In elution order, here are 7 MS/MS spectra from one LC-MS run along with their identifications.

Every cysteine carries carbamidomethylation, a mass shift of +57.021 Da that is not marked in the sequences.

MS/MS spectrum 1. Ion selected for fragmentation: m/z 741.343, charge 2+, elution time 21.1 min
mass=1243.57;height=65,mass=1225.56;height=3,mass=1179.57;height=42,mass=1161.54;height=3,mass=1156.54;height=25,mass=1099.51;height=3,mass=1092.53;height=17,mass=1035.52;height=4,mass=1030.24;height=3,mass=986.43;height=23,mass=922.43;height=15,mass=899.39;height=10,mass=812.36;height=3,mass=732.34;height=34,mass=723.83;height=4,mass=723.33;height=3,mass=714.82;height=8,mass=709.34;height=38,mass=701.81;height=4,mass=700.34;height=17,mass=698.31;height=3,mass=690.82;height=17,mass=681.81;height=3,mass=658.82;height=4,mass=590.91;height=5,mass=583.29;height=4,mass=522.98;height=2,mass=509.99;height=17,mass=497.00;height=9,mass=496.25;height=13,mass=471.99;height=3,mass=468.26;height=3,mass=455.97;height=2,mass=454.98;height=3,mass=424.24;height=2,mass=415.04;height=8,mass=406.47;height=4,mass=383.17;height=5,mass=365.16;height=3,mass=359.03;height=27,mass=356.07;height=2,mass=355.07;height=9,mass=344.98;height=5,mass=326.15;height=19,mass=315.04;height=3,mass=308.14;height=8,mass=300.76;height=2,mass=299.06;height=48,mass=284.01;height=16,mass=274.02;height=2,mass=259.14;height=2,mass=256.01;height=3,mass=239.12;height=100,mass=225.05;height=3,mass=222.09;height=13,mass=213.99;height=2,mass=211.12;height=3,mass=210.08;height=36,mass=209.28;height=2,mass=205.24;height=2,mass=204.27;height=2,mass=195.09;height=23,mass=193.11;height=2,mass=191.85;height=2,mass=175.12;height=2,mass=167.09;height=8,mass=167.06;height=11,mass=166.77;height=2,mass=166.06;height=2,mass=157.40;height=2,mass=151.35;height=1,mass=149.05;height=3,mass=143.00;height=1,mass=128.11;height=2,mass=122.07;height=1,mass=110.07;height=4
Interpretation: THSGLSSNSSM(+15.99)TTR (high)
PTMs: oxidation on M11; Calculated mass: 1480.6576 Da; Explained intensity: 59%
Assigned peaks: 239.12 (b_2) | 1243.57 (y_12) | 1179.57 (y_12-64) | 709.34 (precursor-64^2) | 732.34 (precursor-18^2) | 1156.54 (y_11) | 986.43 (y_9) | 326.15 (b_3) | 690.82 (y_13^2) | 1092.53 (y_11-64) | 922.43 (y_9-64) | 496.25 (b_5) | 899.39 (y_8) | 308.14 (b_3-18) | 383.17 (b_4) | 583.29 (b_6) | 110.07 (immonium H) | 1035.52 (y_10-64) | 658.82 (y_13-64^2) | 468.26 (a_5) | 211.12 (a_2) | 681.81 (y_13-18^2) | 698.31 (y_6) | 1225.56 (y_12-18) | 1099.51 (y_10) | 365.16 (b_4-18) | 812.36 (y_7) | 259.14 (y_2-17) | 175.12 (y_1)

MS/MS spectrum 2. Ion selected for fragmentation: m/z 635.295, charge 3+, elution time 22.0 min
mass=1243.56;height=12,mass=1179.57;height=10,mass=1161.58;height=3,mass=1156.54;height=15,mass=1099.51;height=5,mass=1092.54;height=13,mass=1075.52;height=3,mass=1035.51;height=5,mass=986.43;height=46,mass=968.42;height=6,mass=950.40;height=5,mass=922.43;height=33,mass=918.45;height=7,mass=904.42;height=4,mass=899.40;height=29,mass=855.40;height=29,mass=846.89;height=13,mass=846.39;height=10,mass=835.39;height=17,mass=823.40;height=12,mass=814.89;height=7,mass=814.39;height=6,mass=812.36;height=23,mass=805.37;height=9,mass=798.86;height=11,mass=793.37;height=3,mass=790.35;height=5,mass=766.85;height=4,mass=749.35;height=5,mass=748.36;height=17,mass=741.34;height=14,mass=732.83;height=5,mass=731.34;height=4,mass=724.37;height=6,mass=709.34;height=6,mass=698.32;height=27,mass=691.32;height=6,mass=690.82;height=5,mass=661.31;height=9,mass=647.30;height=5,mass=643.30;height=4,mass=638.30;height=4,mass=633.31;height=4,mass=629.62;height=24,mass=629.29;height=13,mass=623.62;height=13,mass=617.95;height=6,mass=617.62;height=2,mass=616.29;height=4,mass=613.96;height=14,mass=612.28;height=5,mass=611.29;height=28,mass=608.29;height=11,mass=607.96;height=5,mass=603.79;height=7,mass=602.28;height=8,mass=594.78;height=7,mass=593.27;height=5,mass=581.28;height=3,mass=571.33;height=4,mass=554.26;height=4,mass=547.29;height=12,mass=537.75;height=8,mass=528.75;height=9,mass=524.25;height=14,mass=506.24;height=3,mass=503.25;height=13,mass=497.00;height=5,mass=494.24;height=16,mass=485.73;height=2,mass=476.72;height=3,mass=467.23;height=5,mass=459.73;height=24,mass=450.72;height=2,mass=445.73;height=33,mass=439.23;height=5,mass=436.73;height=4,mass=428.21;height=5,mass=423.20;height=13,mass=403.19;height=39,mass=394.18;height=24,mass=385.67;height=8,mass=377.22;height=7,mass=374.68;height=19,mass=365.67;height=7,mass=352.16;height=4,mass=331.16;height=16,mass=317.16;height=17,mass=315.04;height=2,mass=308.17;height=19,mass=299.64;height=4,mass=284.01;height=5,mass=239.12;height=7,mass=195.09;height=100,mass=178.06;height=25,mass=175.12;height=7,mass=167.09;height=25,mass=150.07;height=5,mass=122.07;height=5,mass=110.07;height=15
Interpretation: GHLDTHSGLSSNSSM(+15.99)TTR (high)
PTMs: oxidation on M15; Calculated mass: 1902.8490 Da; Explained intensity: 79%
Assigned peaks: 195.09 (b_2) | 986.43 (y_9) | 403.19 (b_8^2) | 922.43 (y_9-64) | 855.40 (y_16^2) | 899.40 (y_8) | 611.29 (y_5) | 698.32 (y_6) | 167.09 (a_2) | 394.18 (b_8-18^2) | 459.73 (b_9^2) | 629.62 (precursor-17^3) | 812.36 (y_7) | 374.68 (b_7^2) | 308.17 (b_3) | 835.39 (y_8-64) | 748.36 (y_7-64) | 494.24 (b_10-18^2) | 331.16 (b_6^2) | 1156.54 (y_11) | 110.07 (immonium H) | 613.96 (precursor-64^3) | 741.34 (y_14^2) | 524.25 (b_5) | 1092.54 (y_11-64) | 503.25 (b_10^2) | 846.89 (y_16-17^2) | 423.20 (b_4) | 629.29 (precursor-18^3) | 823.40 (y_16-64^2) | 1243.56 (y_12) | 547.29 (y_5-64) | 798.86 (y_15^2) | 846.39 (y_16-18^2) | 1179.57 (y_12-64) | 805.37 (b_8) | 661.31 (b_6) | 537.75 (b_11-18^2) | 594.78 (b_12-18^2) | 918.45 (b_9) | 603.79 (b_12^2) | 377.22 (y_3) | 175.12 (y_1) | 239.12 (internal TH) | 365.67 (b_7-18^2) | 968.42 (y_9-18) | 709.34 (y_14-64^2) | 691.32 (b_14^2+i) | 690.82 (b_14^2) | 467.23 (internal HLDT) | 1099.51 (y_10) | 790.35 (y_15-17^2) | 647.30 (b_13^2) | 732.83 (y_14-17^2) | 1035.51 (y_10-64) | 593.27 (y_5-18) | 766.85 (y_15-64^2) | 638.30 (b_13-18^2) | 643.30 (b_6-18) | 633.31 (a_6) | 616.29 (y_17^3) | 506.24 (b_5-18) | 450.72 (b_9-18^2)

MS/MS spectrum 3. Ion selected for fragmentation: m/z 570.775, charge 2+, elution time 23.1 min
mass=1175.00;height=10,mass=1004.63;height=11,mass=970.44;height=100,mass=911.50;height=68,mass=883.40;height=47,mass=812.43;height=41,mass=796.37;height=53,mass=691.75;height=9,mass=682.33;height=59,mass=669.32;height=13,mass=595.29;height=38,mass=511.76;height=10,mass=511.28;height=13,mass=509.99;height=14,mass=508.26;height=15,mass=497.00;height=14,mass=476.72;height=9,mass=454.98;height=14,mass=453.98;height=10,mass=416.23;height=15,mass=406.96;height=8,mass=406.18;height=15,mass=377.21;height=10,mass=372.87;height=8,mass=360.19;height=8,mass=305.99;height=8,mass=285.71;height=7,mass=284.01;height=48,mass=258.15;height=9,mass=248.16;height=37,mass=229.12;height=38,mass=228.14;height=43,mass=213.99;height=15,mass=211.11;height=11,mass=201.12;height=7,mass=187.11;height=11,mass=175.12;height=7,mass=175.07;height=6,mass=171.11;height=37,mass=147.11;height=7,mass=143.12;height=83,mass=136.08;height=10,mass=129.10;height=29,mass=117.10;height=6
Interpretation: GLSSNSSMTTR (high)
PTMs: none; Calculated mass: 1139.5241 Da; Explained intensity: 47%
Assigned peaks: 970.44 (y_9) | 143.12 (a_2) | 682.33 (y_6) | 796.37 (y_7) | 883.40 (y_8) | 595.29 (y_5) | 171.11 (b_2) | 508.26 (y_4) | 377.21 (y_3) | 476.72 (y_9-18^2) | 258.15 (b_3) | 360.19 (y_3-17) | 201.12 (internal LS) | 175.12 (y_1) | 175.07 (internal SS)

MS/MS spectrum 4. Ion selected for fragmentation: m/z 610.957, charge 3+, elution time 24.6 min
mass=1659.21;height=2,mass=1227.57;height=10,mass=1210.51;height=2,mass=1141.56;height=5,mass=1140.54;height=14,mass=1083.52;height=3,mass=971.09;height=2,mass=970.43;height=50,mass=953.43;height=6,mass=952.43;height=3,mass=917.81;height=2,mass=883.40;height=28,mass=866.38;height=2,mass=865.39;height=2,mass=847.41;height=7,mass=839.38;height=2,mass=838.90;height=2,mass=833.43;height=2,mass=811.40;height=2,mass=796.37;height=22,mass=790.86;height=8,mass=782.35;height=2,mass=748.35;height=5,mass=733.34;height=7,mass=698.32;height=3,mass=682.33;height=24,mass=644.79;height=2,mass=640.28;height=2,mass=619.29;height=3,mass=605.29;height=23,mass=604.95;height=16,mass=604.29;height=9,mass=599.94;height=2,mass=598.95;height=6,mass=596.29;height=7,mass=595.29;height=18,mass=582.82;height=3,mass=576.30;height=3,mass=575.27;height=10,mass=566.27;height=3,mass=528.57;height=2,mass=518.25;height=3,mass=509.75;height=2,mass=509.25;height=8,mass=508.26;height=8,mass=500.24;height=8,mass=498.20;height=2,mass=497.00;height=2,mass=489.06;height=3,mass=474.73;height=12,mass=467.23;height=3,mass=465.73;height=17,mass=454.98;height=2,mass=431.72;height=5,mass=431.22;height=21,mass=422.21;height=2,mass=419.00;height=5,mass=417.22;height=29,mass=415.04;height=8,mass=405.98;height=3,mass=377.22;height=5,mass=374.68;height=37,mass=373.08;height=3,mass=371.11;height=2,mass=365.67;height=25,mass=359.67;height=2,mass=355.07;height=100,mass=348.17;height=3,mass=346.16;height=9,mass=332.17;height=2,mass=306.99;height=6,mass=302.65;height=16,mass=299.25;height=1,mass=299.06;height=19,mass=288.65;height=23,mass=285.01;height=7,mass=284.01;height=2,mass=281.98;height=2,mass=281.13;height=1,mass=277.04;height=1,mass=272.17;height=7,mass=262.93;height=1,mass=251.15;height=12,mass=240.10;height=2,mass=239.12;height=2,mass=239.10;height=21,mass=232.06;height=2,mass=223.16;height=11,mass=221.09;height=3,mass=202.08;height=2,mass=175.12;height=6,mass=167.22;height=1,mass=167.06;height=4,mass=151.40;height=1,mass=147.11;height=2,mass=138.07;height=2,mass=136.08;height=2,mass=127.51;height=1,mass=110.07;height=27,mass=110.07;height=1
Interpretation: HLDTHSGLSSNSSMTTR (high)
PTMs: none; Calculated mass: 1829.8326 Da; Explained intensity: 59%
Assigned peaks: 970.43 (y_9) | 374.68 (b_7^2) | 883.40 (y_8) | 110.07 (immonium H) | 365.67 (b_7-18^2) | 682.33 (y_6) | 605.29 (precursor-17^3) | 796.37 (y_7) | 431.22 (b_8^2) | 595.29 (y_5) | 465.73 (b_9-18^2) | 302.65 (b_5^2) | 604.95 (precursor-18^3) | 1140.54 (y_11) | 251.15 (b_2) | 474.73 (b_9^2) | 223.16 (a_2) | 1227.57 (y_12) | 575.27 (b_11^2) | 346.16 (b_6^2) | 604.29 (b_5) | 790.86 (y_15^2) | 508.26 (y_4) | 509.25 (b_10-18^2) | 847.41 (y_16^2) | 733.34 (y_14^2) | 175.12 (y_1) | 377.22 (y_3) | 748.35 (b_7) | 467.23 (b_4) | 952.43 (y_9-18) | 566.27 (b_11-18^2) | 1083.52 (y_10) | 348.17 (b_3-18) | 518.25 (b_10^2) | 576.30 (a_5) | 422.21 (b_8-18^2) | 239.12 (internal TH) | 782.35 (y_15-17^2) | 865.39 (y_8-18) | 202.08 (internal SN) | 866.38 (y_8-17)

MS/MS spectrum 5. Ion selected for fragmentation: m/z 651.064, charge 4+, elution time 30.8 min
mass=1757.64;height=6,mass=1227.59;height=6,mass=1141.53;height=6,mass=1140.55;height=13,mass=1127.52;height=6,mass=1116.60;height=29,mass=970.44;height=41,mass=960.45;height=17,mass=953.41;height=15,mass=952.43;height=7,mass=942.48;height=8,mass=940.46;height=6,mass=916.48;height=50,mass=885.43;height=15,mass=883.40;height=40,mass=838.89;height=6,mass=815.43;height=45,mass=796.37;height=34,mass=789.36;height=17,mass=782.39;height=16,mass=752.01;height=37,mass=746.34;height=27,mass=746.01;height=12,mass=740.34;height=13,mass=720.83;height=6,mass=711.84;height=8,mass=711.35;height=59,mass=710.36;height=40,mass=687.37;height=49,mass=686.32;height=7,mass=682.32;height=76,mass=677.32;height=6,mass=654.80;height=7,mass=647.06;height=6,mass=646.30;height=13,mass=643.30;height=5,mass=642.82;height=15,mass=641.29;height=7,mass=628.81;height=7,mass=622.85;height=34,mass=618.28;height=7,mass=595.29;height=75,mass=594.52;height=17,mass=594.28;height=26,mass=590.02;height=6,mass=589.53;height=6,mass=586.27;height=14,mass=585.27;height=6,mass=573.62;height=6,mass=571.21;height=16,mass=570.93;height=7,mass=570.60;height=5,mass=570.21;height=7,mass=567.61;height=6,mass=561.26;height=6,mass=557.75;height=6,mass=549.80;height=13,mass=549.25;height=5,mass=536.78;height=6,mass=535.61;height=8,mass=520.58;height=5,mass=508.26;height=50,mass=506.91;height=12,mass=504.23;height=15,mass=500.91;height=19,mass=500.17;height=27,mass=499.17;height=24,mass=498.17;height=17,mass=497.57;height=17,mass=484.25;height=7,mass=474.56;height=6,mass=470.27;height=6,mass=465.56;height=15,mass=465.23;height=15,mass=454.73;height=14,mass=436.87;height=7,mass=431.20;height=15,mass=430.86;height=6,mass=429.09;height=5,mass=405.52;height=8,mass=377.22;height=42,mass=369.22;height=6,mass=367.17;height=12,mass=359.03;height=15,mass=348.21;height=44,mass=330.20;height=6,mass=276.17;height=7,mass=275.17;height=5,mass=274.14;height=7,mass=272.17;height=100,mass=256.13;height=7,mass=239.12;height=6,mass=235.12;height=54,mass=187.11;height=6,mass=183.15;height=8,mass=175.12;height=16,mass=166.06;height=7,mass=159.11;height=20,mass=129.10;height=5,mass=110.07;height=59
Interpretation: LPHPGPDGHLDTHSGLSSNSSMTTR (high)
PTMs: none; Calculated mass: 2600.2038 Da; Explained intensity: 36%
Assigned peaks: 682.32 (y_6) | 595.29 (y_5) | 110.07 (immonium H) | 508.26 (y_4) | 348.21 (b_3) | 377.22 (y_3) | 970.44 (y_9) | 883.40 (y_8) | 752.01 (y_22^3) | 796.37 (y_7) | 960.45 (b_19^2) | 175.12 (y_1) | 953.41 (y_9-17) | 454.73 (b_9^2) | 1140.55 (y_11) | 506.91 (b_15^3) | 367.17 (internal PGPD) | 183.15 (a_2) | 952.43 (y_9-18) | 276.17 (y_2) | 573.62 (b_17^3) | 330.20 (b_3-18) | 838.89 (y_16-17^2) | 1127.52 (y_22^2)

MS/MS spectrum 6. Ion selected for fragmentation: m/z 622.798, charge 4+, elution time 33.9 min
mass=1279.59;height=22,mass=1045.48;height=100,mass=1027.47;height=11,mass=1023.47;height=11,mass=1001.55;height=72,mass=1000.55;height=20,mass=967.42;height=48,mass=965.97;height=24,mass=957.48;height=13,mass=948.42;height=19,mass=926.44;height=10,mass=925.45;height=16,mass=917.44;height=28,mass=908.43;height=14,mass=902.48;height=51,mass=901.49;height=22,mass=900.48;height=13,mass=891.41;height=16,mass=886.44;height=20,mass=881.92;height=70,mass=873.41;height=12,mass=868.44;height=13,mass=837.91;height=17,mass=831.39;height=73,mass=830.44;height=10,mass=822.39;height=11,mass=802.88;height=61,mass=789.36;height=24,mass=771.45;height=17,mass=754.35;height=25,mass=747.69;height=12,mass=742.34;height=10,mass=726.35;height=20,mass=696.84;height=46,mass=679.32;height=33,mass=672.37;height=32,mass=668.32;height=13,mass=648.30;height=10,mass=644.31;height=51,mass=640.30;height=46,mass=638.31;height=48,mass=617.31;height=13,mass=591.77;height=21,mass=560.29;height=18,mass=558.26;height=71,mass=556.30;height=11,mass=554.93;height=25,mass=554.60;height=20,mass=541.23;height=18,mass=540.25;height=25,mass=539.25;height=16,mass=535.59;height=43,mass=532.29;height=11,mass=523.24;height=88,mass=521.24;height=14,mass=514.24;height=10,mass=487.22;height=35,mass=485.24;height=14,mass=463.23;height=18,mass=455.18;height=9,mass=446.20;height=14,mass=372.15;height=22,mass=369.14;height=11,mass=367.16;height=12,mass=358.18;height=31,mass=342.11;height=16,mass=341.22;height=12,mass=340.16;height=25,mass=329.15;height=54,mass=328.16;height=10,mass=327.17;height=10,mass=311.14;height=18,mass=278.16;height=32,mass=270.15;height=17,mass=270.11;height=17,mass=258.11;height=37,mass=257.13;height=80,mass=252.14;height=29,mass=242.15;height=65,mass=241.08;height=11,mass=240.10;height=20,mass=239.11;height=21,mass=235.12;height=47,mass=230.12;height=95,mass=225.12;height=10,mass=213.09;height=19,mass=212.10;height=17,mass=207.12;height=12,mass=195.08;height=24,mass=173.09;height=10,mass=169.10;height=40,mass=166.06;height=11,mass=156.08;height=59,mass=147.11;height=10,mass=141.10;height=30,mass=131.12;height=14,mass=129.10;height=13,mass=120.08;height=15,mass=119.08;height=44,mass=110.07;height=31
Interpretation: TQQEAPATGPDLPHPGPDGHLDTH (high)
PTMs: none; Calculated mass: 2487.1415 Da; Explained intensity: 67%
Assigned peaks: 1045.48 (y_10) | 230.12 (b_2) | 523.24 (y_10^2) | 257.13 (y_2) | 831.39 (y_16^2) | 558.26 (b_5) | 881.92 (y_17^2) | 802.88 (y_15^2) | 156.08 (y_1) | 329.15 (internal QEA) | 644.31 (y_19^3) | 235.12 (internal PH) | 640.30 (y_12^2) | 696.84 (y_13^2) | 535.59 (y_15^3) | 169.10 (internal AP) | 258.11 (internal QE) | 487.22 (b_4) | 679.32 (y_6) | 110.07 (immonium H) | 358.18 (b_3) | 141.10 (internal AP-28) | 252.14 (internal PGP) | 917.44 (y_18^2) | 754.35 (y_14^2) | 540.25 (b_5-18) | 554.93 (y_16^3+i) | 340.16 (y_6^2) | 965.97 (y_19^2) | 372.15 (y_3) | 1279.59 (y_12) | 239.11 (y_2-18) | 591.77 (y_11^2) | 240.10 (internal QE-18) | 726.35 (b_7) | 554.60 (y_16^3) | 213.09 (b_2-17) | 948.42 (y_9) | 560.29 (internal PDLPH) | 311.14 (internal QEA-18) | 541.23 (b_5-17) | 270.15 (internal PAT) | 212.10 (b_2-18) | 270.11 (internal GPD) | 891.41 (y_8) | 539.25 (internal PATGPD) | 485.24 (y_4) | 908.43 (y_18-18^2) | 446.20 (y_8^2) | 367.16 (internal PGPD) | 207.12 (internal PH-28) | 822.39 (y_16-18^2) | 1027.47 (y_10-18) | 173.09 (internal AT) | 514.24 (y_10-18^2) | 327.17 (internal PATG)

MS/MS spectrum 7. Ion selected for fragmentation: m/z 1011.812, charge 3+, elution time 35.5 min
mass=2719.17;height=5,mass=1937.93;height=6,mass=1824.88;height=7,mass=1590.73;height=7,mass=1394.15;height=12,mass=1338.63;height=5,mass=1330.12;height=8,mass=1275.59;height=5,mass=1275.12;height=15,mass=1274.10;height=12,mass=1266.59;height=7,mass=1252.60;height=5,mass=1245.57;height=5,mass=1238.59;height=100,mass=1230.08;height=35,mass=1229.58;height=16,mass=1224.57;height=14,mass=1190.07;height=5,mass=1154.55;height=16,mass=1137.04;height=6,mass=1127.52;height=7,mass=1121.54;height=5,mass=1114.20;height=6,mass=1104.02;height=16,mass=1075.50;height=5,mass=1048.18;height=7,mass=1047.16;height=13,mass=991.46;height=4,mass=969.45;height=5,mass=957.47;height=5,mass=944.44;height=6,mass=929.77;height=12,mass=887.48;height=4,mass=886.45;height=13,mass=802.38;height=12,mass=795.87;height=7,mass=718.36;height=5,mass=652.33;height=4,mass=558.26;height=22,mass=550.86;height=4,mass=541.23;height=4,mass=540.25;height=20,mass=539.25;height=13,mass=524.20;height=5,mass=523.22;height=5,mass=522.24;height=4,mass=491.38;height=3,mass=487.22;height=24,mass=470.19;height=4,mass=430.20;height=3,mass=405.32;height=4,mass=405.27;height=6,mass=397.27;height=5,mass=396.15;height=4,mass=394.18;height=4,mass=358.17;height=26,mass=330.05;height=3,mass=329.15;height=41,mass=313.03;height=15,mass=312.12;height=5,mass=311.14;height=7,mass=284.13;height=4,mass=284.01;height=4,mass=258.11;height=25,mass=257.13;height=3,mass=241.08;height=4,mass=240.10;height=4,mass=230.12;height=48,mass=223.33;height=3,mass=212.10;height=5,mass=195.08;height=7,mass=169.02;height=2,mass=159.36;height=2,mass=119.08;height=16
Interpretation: TQQEAPATGPDLPHPGPDGHLDTHSGLSSN (fairly high)
PTMs: none; Calculated mass: 3032.3860 Da; Explained intensity: 67%
Assigned peaks: 1238.59 (y_25^2) | 230.12 (b_2) | 329.15 (internal QEA) | 1230.08 (y_25-17^2) | 358.17 (b_3) | 258.11 (internal QE) | 487.22 (b_4) | 558.26 (b_5) | 540.25 (b_5-18) | 1229.58 (y_25-18^2) | 1154.55 (y_23^2) | 1104.02 (y_22^2) | 1224.57 (y_12) | 539.25 (internal PATGPD) | 1394.15 (y_28-17^2) | 802.38 (y_8) | 1274.10 (y_26^2) | 1330.12 (y_27-17^2) | 1590.73 (y_16) | 795.87 (y_16^2) | 311.14 (internal QEA-18) | 1937.93 (y_19) | 969.45 (y_19^2) | 1338.63 (y_27^2) | 1190.07 (y_24^2) | 212.10 (b_2-18) | 1075.50 (y_21^2) | 240.10 (internal QE-18) | 470.19 (b_4-17) | 541.23 (b_5-17) | 257.13 (internal QQ)

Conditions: Biological source: Homo sapiens. Fragmented using HCD.